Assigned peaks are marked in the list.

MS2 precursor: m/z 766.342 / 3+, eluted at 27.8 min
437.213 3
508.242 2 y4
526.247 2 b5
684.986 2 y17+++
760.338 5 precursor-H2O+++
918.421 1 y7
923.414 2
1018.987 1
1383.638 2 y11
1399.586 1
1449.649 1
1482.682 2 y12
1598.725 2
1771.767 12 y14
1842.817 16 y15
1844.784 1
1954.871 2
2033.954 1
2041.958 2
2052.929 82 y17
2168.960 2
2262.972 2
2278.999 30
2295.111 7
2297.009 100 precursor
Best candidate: EDPIAC[Propionamide]DVHVNDHSWFGER
Reliability: 0.35
Lower-ranked matches: none of these - 0.65
Observed mass: 2296.004 Da

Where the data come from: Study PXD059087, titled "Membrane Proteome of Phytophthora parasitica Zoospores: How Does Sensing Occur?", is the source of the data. Sample: Phytophthora nicotianae. Peptides were generated by digestion with trypsin. Spectrometer: timsTOF Pro.